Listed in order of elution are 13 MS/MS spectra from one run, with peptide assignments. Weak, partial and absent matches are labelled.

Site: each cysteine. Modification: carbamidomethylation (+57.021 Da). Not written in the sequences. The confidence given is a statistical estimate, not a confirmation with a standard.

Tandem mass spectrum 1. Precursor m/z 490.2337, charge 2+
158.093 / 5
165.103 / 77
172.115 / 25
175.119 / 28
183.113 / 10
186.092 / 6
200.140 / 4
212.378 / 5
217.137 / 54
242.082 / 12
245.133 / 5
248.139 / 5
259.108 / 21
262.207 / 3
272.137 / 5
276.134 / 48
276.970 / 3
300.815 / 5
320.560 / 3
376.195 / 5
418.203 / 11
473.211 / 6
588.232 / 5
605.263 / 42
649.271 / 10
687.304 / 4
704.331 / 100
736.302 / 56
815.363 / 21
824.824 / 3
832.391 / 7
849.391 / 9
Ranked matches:
- FQVDNSNR | near certain
Chemical formula: C40H62N14O15 | Share of listed intensity explained: 49%
Fragment assignments: [(704.33, "y6"), (276.13, "b2"), (605.26, "y5"), (175.12, "y1"), (815.36, "y7-NH3"), (259.11, "b2-NH3"), (832.39, "y7"), (376.20, "y3"), (588.23, "y5-NH3"), (158.09, "y1-NH3"), (248.14, "a2"), (272.14, "y2-NH3"), (687.30, "y6-NH3")]

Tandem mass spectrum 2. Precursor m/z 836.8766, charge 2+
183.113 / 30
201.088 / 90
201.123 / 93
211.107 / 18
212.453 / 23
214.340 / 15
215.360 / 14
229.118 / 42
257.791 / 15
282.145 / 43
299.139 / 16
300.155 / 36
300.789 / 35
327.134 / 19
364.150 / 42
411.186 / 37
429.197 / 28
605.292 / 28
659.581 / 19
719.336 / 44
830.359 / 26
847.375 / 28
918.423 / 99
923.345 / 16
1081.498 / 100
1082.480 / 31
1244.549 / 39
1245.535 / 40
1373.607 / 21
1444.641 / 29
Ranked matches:
- EVAEYYAQNGNSAEK | near certain
Chemical formula: C71H105N19O28 | Share of listed intensity explained: 79%
Fragment assignments: [(1081.50, "y10"), (918.42, "y9"), (201.12, "a2"), (201.09, "internal AE"), (719.34, "y7"), (282.15, "b3-H2O"), (364.15, "internal AEY"), (229.12, "b2"), (1244.55, "y11"), (411.19, "b4-H2O"), (300.16, "b3"), (1444.64, "y13"), (429.20, "b4"), (847.38, "y8"), (605.29, "y6"), (830.36, "y8-NH3"), (1373.61, "y12"), (327.13, "internal YY"), (211.11, "b2-H2O"), (299.14, "internal YY-CO")]

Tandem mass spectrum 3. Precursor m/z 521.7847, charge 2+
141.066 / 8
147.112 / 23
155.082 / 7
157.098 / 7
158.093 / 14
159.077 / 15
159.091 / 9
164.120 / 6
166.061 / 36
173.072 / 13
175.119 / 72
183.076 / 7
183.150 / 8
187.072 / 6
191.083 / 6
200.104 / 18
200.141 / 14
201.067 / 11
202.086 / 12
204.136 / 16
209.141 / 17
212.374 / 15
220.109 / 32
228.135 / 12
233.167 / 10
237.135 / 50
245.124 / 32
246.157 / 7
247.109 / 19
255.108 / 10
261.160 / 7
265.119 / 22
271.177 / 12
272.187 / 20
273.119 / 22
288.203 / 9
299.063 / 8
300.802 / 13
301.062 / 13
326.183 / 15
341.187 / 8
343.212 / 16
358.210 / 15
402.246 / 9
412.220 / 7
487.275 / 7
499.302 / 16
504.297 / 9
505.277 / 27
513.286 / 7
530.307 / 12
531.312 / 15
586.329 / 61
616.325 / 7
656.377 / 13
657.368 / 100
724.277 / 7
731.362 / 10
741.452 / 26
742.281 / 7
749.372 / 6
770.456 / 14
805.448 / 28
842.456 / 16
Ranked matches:
- ASNLASGVPAR | near certain
Chemical formula: C43H75N15O15 | Share of listed intensity explained: 37%
Fragment assignments: [(657.37, "y7"), (175.12, "y1"), (586.33, "y6"), (245.12, "a3"), (273.12, "b3"), (499.30, "y5"), (343.21, "y3"), (326.18, "y3-NH3"), (159.08, "b2"), (158.09, "y1-NH3"), (770.46, "y8"), (255.11, "b3-H2O"), (141.07, "b2-H2O"), (246.16, "y2")]

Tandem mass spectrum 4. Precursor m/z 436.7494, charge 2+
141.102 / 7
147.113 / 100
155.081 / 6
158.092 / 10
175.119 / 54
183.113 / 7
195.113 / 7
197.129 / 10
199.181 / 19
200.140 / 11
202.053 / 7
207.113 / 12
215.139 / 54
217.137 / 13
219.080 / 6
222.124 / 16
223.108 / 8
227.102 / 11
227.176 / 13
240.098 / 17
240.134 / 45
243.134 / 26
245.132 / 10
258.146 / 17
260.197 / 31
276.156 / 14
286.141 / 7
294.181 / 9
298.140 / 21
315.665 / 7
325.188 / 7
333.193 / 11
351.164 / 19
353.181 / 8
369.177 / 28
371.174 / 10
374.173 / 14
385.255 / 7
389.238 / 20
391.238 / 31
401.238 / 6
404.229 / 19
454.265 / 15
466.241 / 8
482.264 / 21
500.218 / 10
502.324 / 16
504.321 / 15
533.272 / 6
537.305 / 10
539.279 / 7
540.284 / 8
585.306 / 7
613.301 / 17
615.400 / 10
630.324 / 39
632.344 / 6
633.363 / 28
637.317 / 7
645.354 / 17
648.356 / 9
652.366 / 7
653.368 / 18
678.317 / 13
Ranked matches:
- [-17.0265]-QKEIMIK | near certain
Chemical formula: C39H69N9O11S | Share of listed intensity explained: 38%
Fragment assignments: [(147.11, "y1"), (240.13, "b2"), (260.20, "y2"), (391.24, "y3"), (633.36, "y5"), (369.18, "b3"), (482.26, "b4"), (351.16, "b3-H2O"), (613.30, "b5"), (222.12, "b2-H2O"), (504.32, "y4"), (454.27, "a4"), (374.17, "internal EIM"), (223.11, "b2-NH3"), (585.31, "a5")]

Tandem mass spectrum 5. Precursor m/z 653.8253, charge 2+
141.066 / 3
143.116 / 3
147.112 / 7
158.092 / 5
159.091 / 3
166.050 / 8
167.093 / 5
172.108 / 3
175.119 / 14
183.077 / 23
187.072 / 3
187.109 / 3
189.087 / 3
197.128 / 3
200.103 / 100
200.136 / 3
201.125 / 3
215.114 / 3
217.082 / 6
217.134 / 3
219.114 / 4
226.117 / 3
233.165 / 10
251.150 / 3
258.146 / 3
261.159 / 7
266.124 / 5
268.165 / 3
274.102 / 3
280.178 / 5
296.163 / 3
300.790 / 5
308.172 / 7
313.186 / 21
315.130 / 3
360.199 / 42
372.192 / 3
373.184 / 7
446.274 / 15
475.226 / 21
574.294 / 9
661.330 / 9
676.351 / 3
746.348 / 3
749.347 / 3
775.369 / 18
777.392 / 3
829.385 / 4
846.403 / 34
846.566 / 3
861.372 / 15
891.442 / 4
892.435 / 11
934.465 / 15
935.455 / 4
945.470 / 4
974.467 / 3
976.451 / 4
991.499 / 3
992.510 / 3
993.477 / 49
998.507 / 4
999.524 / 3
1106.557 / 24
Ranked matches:
- SERPFEDITGR | very likely
Chemical formula: C55H87N17O20 | Share of listed intensity explained: 15%
Fragment assignments: [(446.27, "y4"), (934.47, "y8"), (861.37, "b7"), (175.12, "y1"), (373.18, "b3"), (217.08, "b2"), (158.09, "y1-NH3"), (746.35, "b6"), (215.11, "y2-NH3"), (189.09, "a2"), (974.47, "b8")]

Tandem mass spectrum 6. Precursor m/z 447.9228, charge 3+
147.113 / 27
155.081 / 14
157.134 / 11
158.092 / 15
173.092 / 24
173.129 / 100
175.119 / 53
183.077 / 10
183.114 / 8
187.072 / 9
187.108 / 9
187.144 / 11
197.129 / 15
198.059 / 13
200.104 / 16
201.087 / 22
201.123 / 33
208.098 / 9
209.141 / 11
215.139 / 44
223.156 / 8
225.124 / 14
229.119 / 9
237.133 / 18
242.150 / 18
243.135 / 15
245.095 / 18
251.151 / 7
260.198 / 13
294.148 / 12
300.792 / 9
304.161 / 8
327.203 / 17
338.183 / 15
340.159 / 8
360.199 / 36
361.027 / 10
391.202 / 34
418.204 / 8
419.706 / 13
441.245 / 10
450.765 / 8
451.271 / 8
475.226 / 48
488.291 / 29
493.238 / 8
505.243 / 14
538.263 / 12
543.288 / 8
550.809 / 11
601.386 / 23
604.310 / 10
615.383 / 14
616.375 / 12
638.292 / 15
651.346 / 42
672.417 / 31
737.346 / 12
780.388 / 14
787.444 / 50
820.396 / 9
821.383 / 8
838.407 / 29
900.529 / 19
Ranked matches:
- LQAEIDALKGQR | near certain
Chemical formula: C57H100N18O19 | Share of listed intensity explained: 26%
Fragment assignments: [(175.12, "y1"), (787.44, "y7"), (360.20, "y3"), (672.42, "y6"), (488.29, "y4"), (601.39, "y5"), (900.53, "y8"), (242.15, "b2"), (158.09, "y1-NH3"), (225.12, "b2-NH3"), (550.81, "y10++"), (450.77, "y8++")]
Likely interfering peptide: KGEHLSDAFAQVNPM[+15.9949]K/4 at m/z 447.73, with y1 147.11, y2 294.15, y3 391.20, y4 505.24, y5 604.31, b8 838.41

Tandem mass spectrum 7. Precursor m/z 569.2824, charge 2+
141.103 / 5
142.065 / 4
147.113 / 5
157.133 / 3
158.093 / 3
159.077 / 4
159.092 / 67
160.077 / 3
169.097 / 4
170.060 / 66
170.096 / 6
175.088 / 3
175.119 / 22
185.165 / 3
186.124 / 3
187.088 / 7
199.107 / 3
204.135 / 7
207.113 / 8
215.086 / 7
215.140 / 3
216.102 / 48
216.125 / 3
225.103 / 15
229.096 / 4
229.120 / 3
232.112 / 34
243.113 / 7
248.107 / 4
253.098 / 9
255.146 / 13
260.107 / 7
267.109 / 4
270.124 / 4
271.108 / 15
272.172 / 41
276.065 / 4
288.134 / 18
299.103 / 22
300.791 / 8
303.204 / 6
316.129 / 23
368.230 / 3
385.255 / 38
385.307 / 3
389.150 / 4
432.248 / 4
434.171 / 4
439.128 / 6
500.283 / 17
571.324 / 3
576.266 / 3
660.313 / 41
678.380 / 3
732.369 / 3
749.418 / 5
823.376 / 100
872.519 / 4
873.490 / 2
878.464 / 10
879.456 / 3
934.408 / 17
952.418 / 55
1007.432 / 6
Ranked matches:
- CVEAFVEVGK | very likely
Chemical formula: C50H80N12O16S | Share of listed intensity explained: 10%
Fragment assignments: [(232.11, "a2"), (878.46, "y8"), (204.14, "y2"), (260.11, "b2"), (303.20, "y3"), (147.11, "y1"), (749.42, "y7"), (389.15, "b3"), (432.25, "y4"), (678.38, "y6"), (186.12, "y2-H2O")]
Likely interfering peptide: WEYCDIPR/2 at m/z 569.75, with y1 175.12, y2 272.17, b2 316.13, y3 385.26, y4 500.28, y5 660.31, y6 823.38, y7 952.42

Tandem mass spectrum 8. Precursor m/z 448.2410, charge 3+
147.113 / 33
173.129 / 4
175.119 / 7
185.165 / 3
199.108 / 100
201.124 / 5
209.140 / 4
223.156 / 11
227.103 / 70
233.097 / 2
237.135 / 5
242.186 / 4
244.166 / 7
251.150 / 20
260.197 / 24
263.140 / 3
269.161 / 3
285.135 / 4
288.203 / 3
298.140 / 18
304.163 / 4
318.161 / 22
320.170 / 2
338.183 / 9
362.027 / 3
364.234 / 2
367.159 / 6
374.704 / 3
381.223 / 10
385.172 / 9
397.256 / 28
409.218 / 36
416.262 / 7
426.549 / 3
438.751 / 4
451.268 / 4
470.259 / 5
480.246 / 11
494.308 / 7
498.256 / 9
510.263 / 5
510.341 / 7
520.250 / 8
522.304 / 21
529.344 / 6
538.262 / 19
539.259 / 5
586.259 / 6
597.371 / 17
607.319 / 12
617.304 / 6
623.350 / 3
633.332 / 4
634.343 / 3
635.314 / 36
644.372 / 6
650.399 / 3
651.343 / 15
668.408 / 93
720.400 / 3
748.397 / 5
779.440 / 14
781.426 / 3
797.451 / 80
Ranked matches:
- HVYGELDLQIR | very likely
Chemical formula: C60H95N17O18 | Share of listed intensity explained: 5%
Fragment assignments: [(175.12, "y1"), (416.26, "y3"), (529.34, "y4"), (644.37, "y5"), (586.26, "b5"), (237.14, "b2"), (209.14, "a2"), (288.20, "y2")]

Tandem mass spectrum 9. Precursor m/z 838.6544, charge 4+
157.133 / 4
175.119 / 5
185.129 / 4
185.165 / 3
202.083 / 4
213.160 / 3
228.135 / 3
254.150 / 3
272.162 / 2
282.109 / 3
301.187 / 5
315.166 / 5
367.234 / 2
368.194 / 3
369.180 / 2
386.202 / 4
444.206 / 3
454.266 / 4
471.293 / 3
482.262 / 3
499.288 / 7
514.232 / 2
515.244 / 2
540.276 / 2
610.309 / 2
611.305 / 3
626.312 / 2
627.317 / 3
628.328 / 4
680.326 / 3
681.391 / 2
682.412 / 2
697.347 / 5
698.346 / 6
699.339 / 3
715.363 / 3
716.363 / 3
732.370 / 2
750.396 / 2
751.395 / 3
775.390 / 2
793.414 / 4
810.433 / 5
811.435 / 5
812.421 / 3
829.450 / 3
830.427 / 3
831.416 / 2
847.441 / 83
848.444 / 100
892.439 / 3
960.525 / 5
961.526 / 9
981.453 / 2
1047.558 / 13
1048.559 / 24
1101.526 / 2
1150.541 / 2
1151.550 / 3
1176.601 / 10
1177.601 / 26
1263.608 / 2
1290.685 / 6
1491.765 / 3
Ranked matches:
- DPSVGEHTVEVLKDYGFSQEEIHQLHSDR | toss-up
Fragment assignments: [(175.12, "y1"), (627.32, "y5"), (1151.55, "b11 13C"), (282.11, "b3-H2O"), (892.44, "y7"), (1150.54, "b11"), (369.18, "y6-H2O++"), (1101.53, "y18++"), (514.23, "y4"), (1263.61, "b12")]

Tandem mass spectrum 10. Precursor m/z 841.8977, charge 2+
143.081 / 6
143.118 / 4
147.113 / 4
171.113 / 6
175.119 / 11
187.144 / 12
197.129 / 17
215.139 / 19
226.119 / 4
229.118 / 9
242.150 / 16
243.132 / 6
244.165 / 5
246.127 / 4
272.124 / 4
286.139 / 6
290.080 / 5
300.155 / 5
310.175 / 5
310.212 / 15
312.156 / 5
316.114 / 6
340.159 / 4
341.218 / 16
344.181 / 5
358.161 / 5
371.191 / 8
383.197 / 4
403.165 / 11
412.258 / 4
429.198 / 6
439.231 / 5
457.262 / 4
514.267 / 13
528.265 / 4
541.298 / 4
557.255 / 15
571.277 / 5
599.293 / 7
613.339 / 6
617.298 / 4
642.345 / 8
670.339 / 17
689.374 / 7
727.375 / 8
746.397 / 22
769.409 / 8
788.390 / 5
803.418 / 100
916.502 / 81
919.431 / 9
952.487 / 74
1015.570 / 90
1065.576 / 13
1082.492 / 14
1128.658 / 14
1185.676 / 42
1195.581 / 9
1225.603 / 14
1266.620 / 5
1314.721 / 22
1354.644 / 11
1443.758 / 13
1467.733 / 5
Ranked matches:
- AVDMALYMLQQEDR | very likely
Chemical formula: C71H115N19O24S2 | Share of listed intensity explained: 8%
Fragment assignments: [(1082.49, "y8"), (175.12, "y1"), (919.43, "y7"), (1195.58, "y9"), (171.11, "b2"), (286.14, "b3"), (788.39, "y6"), (1266.62, "y10"), (143.12, "a2")]
Likely interfering peptide: ITLECLPQNVGFYK/2 at m/z 841.44, with y1 147.11, b2 215.14, y2 310.18, y4 514.27, y5 613.34, b5 617.30, y6 727.38, y8 952.49, y9 1065.58, y10 1225.60, y11 1354.64, y12 1467.73

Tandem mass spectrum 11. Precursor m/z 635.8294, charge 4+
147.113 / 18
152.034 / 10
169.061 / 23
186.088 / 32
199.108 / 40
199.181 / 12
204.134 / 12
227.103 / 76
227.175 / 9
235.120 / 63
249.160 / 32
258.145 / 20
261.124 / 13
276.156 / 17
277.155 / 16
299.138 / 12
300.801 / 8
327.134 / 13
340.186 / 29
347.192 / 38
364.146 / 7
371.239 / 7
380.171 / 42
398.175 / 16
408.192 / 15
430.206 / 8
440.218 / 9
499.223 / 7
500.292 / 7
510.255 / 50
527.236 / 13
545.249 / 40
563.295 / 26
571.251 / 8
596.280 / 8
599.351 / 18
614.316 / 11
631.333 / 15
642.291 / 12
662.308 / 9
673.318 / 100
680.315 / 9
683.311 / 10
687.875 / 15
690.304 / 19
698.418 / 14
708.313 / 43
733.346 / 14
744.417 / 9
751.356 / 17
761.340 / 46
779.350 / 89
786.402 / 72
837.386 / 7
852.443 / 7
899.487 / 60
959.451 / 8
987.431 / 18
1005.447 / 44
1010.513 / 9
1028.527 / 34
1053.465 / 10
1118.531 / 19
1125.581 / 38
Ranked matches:
- KWDPFYSEILGRPTTLAETMGK | very likely
Chemical formula: C116H178N28O34S | Share of listed intensity explained: 12%
Fragment assignments: [(786.40, "b13-H2O++"), (147.11, "y1"), (631.33, "y12++"), (687.88, "y13++"), (527.24, "b8++"), (204.13, "y2"), (1053.47, "b8"), (744.42, "y14++"), (430.21, "b3"), (852.44, "y16++"), (837.39, "b6")]
Likely interfering peptide: HPYFYAPELLYYAEK/3 at m/z 635.31, with b2 235.12, y2 276.16, y3 347.19, y4 510.26, b4 545.25, y5 673.32, b5 708.31, b6 779.35, y7 899.49, b8 1005.45, y8 1028.53, b9 1118.53, y9 1125.58

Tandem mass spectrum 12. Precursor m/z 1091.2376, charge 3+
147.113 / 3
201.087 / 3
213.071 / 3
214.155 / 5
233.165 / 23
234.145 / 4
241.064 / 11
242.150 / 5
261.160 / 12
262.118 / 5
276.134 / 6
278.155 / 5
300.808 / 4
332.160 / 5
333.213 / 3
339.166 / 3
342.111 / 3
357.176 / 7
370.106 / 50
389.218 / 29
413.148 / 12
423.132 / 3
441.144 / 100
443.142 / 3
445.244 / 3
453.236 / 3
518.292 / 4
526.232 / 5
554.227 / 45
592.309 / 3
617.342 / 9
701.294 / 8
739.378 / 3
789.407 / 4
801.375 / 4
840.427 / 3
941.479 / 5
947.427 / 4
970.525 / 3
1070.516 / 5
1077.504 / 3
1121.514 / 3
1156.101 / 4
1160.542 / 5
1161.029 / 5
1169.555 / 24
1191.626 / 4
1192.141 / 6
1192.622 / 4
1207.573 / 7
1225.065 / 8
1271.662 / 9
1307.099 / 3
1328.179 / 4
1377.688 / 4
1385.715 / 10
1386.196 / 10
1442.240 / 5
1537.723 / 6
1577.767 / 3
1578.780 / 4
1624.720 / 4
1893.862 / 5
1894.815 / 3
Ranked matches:
- FIQIDICAEELGNNVRPSVTLLGDVNAVSK | very likely
Chemical formula: C142H235N39O47S | Share of listed intensity explained: 24%
Fragment assignments: [(389.22, "b3"), (233.17, "a2"), (261.16, "b2"), (1385.72, "y26++"), (1271.66, "y24++"), (357.18, "internal QID"), (1442.24, "y27++"), (234.15, "y2"), (1377.69, "b25++"), (1156.10, "y22++"), (518.29, "y5"), (1328.18, "b24++"), (1191.63, "y23++"), (789.41, "y8"), (147.11, "y1"), (970.53, "y19++"), (333.21, "y3")]

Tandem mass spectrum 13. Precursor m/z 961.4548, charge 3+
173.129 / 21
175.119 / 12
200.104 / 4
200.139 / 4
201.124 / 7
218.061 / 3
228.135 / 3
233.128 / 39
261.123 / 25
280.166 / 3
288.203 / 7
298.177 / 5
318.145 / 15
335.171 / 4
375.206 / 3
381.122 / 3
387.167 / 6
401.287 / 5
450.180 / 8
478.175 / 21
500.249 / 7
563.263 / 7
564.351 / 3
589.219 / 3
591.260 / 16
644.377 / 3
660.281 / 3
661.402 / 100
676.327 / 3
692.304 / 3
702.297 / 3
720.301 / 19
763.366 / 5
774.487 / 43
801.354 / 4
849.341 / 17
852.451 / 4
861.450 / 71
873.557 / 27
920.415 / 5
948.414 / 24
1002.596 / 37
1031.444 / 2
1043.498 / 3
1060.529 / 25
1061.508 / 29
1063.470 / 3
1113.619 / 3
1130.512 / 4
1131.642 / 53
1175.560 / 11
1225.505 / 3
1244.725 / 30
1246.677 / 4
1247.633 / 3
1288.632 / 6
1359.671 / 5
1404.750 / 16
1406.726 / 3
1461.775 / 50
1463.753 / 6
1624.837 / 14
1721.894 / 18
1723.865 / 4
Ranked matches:
- GNFGDNSGLAEYVAQAIDPSLSWDDIK | very likely
Chemical formula: C127H188N32O45 | Share of listed intensity explained: 7%
Fragment assignments: [(1060.53, "y9"), (1175.56, "y10"), (1288.63, "y11"), (763.37, "y6"), (1359.67, "y12"), (676.33, "y5"), (1225.51, "b12"), (1043.50, "y9-NH3")]
Likely interfering peptide: SIPYGCLEEVIPYLIR/2 at m/z 961.51, with y1 175.12, b2 201.12, y2 288.20, b3 298.18, y3 401.29, y4 564.35, y5 661.40, y6 774.49, y7 873.56, b8 920.42, y8 1002.60, y9 1131.64, y10 1244.73, y11 1404.75, y12 1461.78, y13 1624.84, y14 1721.89

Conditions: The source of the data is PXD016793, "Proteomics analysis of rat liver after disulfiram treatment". The sample comes from Rattus norvegicus. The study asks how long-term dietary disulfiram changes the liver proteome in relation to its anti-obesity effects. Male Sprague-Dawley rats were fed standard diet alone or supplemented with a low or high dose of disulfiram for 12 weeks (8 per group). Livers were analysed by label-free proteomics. Recorded for this sample: strain: Sprague-Dawley; material: liver; treatment: disulfiram; dose: 100 mg/kg body weight; medium: standard diet; time: 12 weeks. The protease used was trypsin. These are HCD spectra acquired on Q Exactive.